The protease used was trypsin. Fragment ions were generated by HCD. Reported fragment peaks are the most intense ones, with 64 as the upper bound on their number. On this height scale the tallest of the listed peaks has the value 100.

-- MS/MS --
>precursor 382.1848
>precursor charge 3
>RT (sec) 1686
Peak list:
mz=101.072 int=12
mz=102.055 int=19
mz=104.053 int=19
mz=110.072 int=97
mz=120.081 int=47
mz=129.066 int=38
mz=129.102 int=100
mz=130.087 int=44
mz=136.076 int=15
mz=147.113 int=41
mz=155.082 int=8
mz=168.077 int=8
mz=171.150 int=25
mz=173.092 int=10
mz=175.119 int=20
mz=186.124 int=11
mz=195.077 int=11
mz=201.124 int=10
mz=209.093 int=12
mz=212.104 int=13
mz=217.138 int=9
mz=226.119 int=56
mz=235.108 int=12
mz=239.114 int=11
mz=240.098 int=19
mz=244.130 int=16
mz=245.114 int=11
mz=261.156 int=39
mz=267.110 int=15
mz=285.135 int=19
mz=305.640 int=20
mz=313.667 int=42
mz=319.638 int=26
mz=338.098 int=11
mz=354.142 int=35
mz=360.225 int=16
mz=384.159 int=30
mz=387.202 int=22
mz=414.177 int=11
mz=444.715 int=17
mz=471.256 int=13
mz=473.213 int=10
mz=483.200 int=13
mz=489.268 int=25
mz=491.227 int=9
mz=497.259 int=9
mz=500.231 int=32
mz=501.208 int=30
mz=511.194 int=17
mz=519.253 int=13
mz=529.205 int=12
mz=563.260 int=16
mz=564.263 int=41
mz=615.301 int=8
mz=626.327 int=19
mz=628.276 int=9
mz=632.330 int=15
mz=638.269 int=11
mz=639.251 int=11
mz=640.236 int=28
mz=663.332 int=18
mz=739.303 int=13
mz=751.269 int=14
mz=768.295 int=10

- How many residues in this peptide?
  It has 9 residues.

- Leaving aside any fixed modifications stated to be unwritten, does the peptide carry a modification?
  None.

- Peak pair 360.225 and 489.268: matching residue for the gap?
  The peaks are 129.043 apart, matching glutamate (E) with residue mass 129.043.

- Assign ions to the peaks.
  101.072: a1; 102.055: Imm-E; 110.072: Imm-H; 120.081: Imm-F; 129.102: y1-H2O; 130.087: y1-NH3; 147.113: y1; 239.114: b2-H2O; 240.098: b2-NH3; 244.130: y2-NH3; 261.156: y2; 267.110: internal-HE; 285.135: internal-FH; 313.667: y5²⁺; 319.638: b5-H2O²⁺; 354.142: b3-H2O; 360.225: y3; 384.159: b6-H2O²⁺; 387.202: y6²⁺; 414.177: internal-FHE; 444.715: y7²⁺; 471.256: y4-H2O; 489.268: y4; 500.231: y8-NH3²⁺; 501.208: b4-H2O; 529.205: internal-DFHE; 626.327: y5; 638.269: b5-H2O; 639.251: b5-NH3; 768.295: b6-NH3

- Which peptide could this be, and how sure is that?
  QQDFHEVNK
Posterior probability: 99%
Other possibilities: none found